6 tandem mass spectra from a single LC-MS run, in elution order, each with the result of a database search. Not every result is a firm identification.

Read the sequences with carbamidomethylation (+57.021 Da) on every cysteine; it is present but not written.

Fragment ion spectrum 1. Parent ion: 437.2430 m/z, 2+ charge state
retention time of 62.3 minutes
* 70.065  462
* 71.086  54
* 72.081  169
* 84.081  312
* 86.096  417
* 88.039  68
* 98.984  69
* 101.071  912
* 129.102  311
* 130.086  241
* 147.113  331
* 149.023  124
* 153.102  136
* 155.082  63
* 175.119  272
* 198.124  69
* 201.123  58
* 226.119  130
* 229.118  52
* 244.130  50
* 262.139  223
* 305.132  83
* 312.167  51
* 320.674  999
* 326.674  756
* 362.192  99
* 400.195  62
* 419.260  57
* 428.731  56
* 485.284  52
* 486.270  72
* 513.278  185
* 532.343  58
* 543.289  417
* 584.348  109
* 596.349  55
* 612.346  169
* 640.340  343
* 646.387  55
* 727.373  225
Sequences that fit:
- NREIVDK | fair, 70%
Fragment matches: y1 (147.113), y2 (262.139), b3 (400.195), b4 (513.278), b5 (612.346), b6 (727.373), y1-H2O (129.102), y1-NH3 (130.086), y2-H2O (244.130), a4 (485.284), a5 (584.348), precursor-NH3(2+) (428.731), immonium V (72.081), immonium K-NH3 (84.081), immonium L/I (86.096), immonium D (88.039)

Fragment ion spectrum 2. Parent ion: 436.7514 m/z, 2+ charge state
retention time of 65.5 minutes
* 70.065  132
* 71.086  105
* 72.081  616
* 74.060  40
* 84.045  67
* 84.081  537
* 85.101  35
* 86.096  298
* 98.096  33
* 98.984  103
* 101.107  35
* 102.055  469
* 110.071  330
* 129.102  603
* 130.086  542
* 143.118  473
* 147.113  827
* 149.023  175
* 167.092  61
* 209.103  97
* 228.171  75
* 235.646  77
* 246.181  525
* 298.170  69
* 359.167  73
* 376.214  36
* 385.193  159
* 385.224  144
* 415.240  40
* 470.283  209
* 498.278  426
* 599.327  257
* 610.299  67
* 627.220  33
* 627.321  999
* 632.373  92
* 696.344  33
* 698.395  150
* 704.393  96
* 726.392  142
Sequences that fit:
- RGGNIEVK | fair, 75%
Fragment matches: y1 (147.113), y2 (246.181), b4 (385.193), b5 (498.278), b6 (627.321), b7 (726.392), y1-H2O (129.102), y1-NH3 (130.086), y2-H2O (228.171), b6-NH3 (610.299), a5 (470.283), a6 (599.327), a7 (698.395), immonium V (72.081), immonium E-H2O (84.045), immonium K-NH3 (84.081), immonium L/I (86.096), immonium K (101.107), immonium E (102.055)

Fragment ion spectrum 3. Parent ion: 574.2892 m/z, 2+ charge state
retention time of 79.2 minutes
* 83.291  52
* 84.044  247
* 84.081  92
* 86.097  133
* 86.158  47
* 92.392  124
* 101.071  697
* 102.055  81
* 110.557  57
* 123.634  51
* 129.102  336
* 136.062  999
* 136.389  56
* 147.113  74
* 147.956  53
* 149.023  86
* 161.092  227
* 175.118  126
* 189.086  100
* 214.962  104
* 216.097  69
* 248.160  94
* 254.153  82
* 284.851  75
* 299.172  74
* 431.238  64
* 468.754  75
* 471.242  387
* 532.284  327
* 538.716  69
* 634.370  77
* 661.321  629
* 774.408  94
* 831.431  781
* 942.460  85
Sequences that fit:
- TSQGLETQQR | firm, 99%
PTMs: none | Explained intensity: 61% | Source protein: Complement C3 (C3, Q2UVX4) | Location: 646-655
Fragment matches: y1 (175.118), y3 (431.238), y4 (532.284), y5 (661.321), y6 (774.408), y7 (831.431), b2 (189.086), y8-NH3 (942.460), y8-H2O(2+) (471.242), a2 (161.092), int(SQ) (216.097), int(QGL) (299.172), immonium E-H2O (84.044), immonium L/I (86.097), immonium Q (101.071), immonium E (102.055)

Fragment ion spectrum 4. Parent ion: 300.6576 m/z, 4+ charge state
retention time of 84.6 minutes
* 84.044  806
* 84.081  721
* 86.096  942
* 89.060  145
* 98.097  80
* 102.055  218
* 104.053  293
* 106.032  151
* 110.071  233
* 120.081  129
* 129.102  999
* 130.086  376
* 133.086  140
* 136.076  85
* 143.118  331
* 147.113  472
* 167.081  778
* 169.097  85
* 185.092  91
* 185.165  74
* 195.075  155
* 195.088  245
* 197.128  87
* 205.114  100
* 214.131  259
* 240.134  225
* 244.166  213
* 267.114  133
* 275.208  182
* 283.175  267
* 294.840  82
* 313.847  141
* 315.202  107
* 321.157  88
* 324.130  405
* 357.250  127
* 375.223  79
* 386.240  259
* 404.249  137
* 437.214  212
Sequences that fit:
- EMGHEIVEKK | good, 90%
PTMs: none | Explained intensity: 61% | Source protein: Glutamyl-tRNA(Gln) amidotransferase subunit A (gatA, P56114) | Location: 261-270
Fragment matches: y1 (147.113), y2 (275.208), y3 (404.249), y7(3+) (294.840), y8(3+) (313.847), y1-H2O (129.102), y1-NH3 (130.086), y3-H2O (386.240), a1 (102.055), int(GHE) (324.130), int(GHEI) (437.214), immonium E-H2O (84.044), immonium K-NH3 (84.081), immonium L/I (86.096), immonium M (104.053), immonium H (110.071)

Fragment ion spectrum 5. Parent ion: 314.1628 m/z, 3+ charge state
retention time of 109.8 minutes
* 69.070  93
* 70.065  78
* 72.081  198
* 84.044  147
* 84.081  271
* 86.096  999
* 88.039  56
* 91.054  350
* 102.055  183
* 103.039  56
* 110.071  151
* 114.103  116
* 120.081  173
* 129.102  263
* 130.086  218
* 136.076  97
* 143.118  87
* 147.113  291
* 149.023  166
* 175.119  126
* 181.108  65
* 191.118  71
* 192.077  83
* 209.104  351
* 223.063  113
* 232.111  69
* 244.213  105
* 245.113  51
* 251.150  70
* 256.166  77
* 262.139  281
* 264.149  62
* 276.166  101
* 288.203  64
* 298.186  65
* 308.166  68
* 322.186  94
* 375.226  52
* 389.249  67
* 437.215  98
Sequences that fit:
- AHLDELDK | good, 95%
PTMs: none | Explained intensity: 59%
Fragment matches: y1 (147.113), y2 (262.139), y3 (375.226), b2 (209.104), b3 (322.186), b4 (437.215), y1-H2O (129.102), y1-NH3 (130.086), y2-NH3 (245.113), a2 (181.108), int(HL) (251.150), immonium E-H2O (84.044), immonium K-NH3 (84.081), immonium L/I (86.096), immonium D (88.039), immonium E (102.055), immonium H (110.071)

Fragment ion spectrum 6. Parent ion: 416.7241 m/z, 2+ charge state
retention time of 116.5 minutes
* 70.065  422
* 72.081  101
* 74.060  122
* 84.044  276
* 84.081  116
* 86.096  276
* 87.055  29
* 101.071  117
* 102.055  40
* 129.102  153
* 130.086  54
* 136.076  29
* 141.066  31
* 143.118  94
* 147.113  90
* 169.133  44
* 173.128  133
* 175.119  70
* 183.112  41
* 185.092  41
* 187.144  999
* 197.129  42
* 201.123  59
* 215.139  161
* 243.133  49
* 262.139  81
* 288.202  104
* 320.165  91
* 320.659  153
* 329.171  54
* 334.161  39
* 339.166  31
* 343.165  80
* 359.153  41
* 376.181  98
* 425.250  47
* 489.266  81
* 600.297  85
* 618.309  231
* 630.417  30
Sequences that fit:
- TIELNDK | good, 90%
PTMs: none | Explained intensity: 63%
Fragment matches: y1 (147.113), y2 (262.139), y3 (376.181), y4 (489.266), y5 (618.309), b2 (215.139), y1-H2O (129.102), y1-NH3 (130.086), y3-NH3 (359.153), y5-H2O (600.297), b2-H2O (197.129), a1 (74.060), a2 (187.144), int(IE) (243.133), immonium E-H2O (84.044), immonium K-NH3 (84.081), immonium L/I (86.096), immonium N (87.055), immonium E (102.055)

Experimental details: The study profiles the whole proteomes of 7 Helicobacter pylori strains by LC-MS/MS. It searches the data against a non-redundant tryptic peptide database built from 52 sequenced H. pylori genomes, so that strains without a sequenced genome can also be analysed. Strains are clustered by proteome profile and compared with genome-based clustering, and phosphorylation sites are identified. Bacterial cell lysates digested with trypsin, with phosphopeptide analysis; LC-MS/MS on Q Exactive and TripleTOF 5600 instruments. The sample: organism: Helicobacter pylori. Digestion: trypsin.